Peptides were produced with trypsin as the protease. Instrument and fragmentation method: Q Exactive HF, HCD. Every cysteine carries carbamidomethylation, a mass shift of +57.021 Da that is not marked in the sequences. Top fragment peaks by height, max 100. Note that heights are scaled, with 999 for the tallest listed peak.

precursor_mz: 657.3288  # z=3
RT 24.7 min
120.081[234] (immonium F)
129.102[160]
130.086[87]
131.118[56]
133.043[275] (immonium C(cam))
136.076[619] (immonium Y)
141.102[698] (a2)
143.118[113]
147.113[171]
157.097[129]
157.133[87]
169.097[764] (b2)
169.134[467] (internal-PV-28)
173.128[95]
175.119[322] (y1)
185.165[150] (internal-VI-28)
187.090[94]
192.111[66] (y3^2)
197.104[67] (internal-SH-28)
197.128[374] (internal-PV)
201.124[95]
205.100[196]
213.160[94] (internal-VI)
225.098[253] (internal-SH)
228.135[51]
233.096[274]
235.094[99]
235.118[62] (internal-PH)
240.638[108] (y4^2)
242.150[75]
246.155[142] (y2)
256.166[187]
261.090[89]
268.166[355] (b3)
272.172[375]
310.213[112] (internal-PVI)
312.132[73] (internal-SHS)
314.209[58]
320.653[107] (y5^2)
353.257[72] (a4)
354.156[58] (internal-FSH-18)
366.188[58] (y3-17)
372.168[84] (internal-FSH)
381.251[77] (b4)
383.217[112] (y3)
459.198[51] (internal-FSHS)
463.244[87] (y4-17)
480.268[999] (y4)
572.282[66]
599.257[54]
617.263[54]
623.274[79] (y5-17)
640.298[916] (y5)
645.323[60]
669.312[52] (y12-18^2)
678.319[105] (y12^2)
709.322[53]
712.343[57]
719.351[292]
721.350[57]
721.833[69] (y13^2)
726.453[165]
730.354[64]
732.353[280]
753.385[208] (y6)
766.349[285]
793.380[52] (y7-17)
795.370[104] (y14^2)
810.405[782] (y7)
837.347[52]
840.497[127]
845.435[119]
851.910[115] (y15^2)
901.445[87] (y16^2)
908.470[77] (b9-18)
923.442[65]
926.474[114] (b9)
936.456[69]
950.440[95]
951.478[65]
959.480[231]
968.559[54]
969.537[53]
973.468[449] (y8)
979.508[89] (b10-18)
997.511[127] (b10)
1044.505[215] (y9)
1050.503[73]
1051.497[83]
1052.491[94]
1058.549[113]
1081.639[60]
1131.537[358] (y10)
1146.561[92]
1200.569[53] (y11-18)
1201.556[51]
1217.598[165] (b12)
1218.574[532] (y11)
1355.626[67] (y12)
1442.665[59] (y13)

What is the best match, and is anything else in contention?
APVIFSHSSAYGICPHAR
Estimated confidence: confident, 99%

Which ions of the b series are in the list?
b2, b3, b4, b9, b10 and b12.

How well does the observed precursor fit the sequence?
Computed m/z 657.3282, giving +0.9 ppm error.

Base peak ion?
mz=480.268; ion=y4; description=the last 4 residues (PHAR), charge 1+

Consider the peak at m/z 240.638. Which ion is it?
For m/z 240.638, the assignment is y4^2: the last 4 residues (PHAR), charge 2+.